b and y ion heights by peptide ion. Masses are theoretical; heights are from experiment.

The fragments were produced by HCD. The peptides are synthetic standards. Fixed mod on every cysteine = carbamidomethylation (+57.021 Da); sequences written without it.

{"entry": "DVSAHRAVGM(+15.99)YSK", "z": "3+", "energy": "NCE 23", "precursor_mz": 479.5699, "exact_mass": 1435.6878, "mz_array": [147.113,215.103,302.135,333.670,369.188,418.722,464.239,532.769,568.287,601.265,602.282,611.803,645.798,666.332], "intensity_array": [2,16,2,1,2,2,6,8,10,4,1,100,3,2], "ion": ["y1","b2","b3","b6(2+)","b7(2+)","b8(2+)","y8(2+)","y9(2+)","y10(2+)","y5","b11(2+)","y11(2+)","b12(2+)","b6"]}

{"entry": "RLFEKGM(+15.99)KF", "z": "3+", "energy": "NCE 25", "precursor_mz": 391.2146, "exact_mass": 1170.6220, "mz_array": [166.086,209.134,221.112,249.623,270.192,273.655,294.181,313.670,337.703,366.214,378.191,417.261,439.731,441.217,451.726,498.238,503.779,546.303,626.333,674.398,731.420,755.376,878.455,902.444], "intensity_array": [67,1,1,7,31,3,19,23,5,8,4,78,14,6,3,64,91,100,12,10,3,3,3,1], "ion": ["y1","b3(2+)","y3(2+)","y4(2+)","b2","b4(2+)","y2","y5(2+)","b5(2+)","b6(2+)","y6(2+)","b3","b7(2+)","y3","y7(2+)","y4","b8(2+)","b4","y5","b5","b6","y6","b7","y7"]}

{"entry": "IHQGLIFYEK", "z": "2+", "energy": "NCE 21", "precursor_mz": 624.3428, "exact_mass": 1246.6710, "mz_array": [147.113,251.150,276.155,379.209,436.230,439.219,486.769,499.271,549.314,551.290,567.801,586.287,662.398,699.371,809.467,812.455,869.477,972.530,997.535,1101.573,1134.594], "intensity_array": [6,95,4,28,2,6,1,1,6,1,100,9,8,7,5,3,33,4,86,6,1], "ion": ["y1","b2","y2","b3","b4","y3","b8(2+)","y8(2+)","b5","b9(2+)","y9(2+)","y4","b6","y5","b7","y6","y7","b8","y8","b9","y9"]}

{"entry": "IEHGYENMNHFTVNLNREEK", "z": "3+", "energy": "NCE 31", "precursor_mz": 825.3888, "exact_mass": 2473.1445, "mz_array": [147.113,243.134,276.155,380.193,437.214,561.299,600.278,613.256,625.330,675.342,693.860,729.320,737.314,788.426,816.402,873.423,902.469,1001.537,1019.476,1047.987,1088.447,1102.585,1164.527,1249.654], "intensity_array": [38,19,13,63,13,16,16,16,34,23,11,16,11,17,23,20,56,43,22,74,31,100,38,53], "ion": ["y1","b2","y2","b3","b4","y4","b5","b10(2+)","y10(2+)","y5","y11(2+)","b6","b12(2+)","y6","y13(2+)","y14(2+)","y7","y8","y16(2+)","y17(2+)","b9","y9","b19(2+)","y10"]}

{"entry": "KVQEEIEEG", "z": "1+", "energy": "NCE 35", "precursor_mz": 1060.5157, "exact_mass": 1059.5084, "mz_array": [205.082,228.171,334.124,356.229,447.209,485.272,614.314,705.294,727.398,833.352,856.441,985.484], "intensity_array": [4,12,8,64,3,47,100,2,89,5,58,35], "ion": ["y2","b2","y3","b3","y4","b4","b5","y6","b6","y7","b7","b8"]}

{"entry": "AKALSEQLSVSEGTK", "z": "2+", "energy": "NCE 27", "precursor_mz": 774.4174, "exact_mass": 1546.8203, "mz_array": [147.113,200.139,248.160,271.176,305.182,384.261,434.225,471.293,521.257,539.275,600.335,620.325,674.851,701.365,707.357,728.394,738.899,820.441,841.478,928.510,948.500,1027.578,1077.542,1114.610,1164.574,1243.653,1277.658,1300.674,1348.695,1401.722], "intensity_array": [8,47,5,23,20,20,9,8,35,2,10,13,4,1,44,10,22,30,15,4,28,10,34,4,100,6,49,3,77,4], "ion": ["y1","b2","y2","b3","y3","b4","y4","b5","y5","y10(2+)","b6","y6","y13(2+)","b14(2+)","y7","b7","y14(2+)","y8","b8","b9","y9","b10","y10","b11","y11","b12","y12","b13","y13","b14"]}

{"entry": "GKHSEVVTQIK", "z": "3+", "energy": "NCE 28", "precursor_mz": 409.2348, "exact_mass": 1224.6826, "mz_array": [147.113,186.124,245.155,260.197,270.132,294.689,319.666,369.201,388.255,410.215,489.303,539.257,588.372,638.326,687.440], "intensity_array": [18,4,7,13,12,12,24,13,6,5,100,24,68,34,9], "ion": ["y1","b2","y4(2+)","y2","b5(2+)","y5(2+)","b6(2+)","b7(2+)","y3","b4","y4","b5","y5","b6","y6"]}

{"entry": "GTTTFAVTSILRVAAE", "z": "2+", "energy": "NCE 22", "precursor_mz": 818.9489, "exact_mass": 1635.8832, "mz_array": [148.060,159.076,219.098,290.135,361.172,389.203,508.240,545.304,579.277,624.851,658.388,674.385,678.346,709.904,745.422,771.472,779.393,858.504,866.425,959.552,979.509,1058.620,1092.594,1129.658,1248.695,1276.726,1347.763,1418.800], "intensity_array": [17,3,42,27,8,26,13,51,19,58,49,51,32,91,68,25,18,46,5,100,5,44,14,58,30,17,31,19], "ion": ["y1","b2","y2","y3","b4","y4","b5","y5","b6","b12(2+)","y6","b13(2+)","b7","b14(2+)","b15(2+)","y7","b8","y8","b9","y9","b10","y10","b11","y11","b12","y12","b13","b14"]}

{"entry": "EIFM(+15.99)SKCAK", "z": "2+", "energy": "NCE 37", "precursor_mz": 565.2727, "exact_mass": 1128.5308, "mz_array": [147.113,218.150,243.134,370.675,378.181,444.209,506.276,593.308,740.343,752.365,887.411], "intensity_array": [100,23,38,20,54,37,16,70,34,14,46], "ion": ["y1","y2","b2","y6(2+)","y3","y7(2+)","y4","y5","y6","b6","y7"]}

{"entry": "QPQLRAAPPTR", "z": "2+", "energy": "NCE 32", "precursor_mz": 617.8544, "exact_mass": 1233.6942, "mz_array": [175.119,226.119,276.167,373.219,431.748,441.269,470.272,505.299,530.799,541.309,553.825,612.346,623.362,694.399,765.437,1060.590], "intensity_array": [100,8,4,7,5,7,54,10,8,21,14,45,6,3,18,32], "ion": ["y1","b2","y2","y3","b8(2+)","y8(2+)","y4","y9(2+)","b10(2+)","y5","y10(2+)","y6","b5","b6","b7","b10"]}

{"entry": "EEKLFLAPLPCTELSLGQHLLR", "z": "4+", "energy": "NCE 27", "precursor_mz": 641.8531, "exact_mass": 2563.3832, "mz_array": [175.119,288.203,362.217,401.287,416.234,464.761,508.605,518.817,521.303,538.346,546.299,578.650,583.338,602.329,633.862,647.340,666.405,700.368,713.877,723.426,760.424,762.404,769.440,818.946,831.461,836.510,867.472,923.542,1036.626,1041.598,1165.669,1266.716], "intensity_array": [2,2,1,1,5,14,67,1,1,3,1,13,1,4,5,1,1,3,9,9,5,100,2,4,17,2,14,5,2,6,1,2], "ion": ["y1","y2","y6(2+)","y3","b7(2+)","b8(2+)","y13(3+)","y9(2+)","b9(2+)","y4","y14(3+)","y15(3+)","y10(2+)","y16(3+)","y11(2+)","b5","y5","b12(2+)","y12(2+)","y6","b6","y13(2+)","y20(3+)","y14(2+)","b7","y7","y15(2+)","y8","y9","b9","y10","y11"]}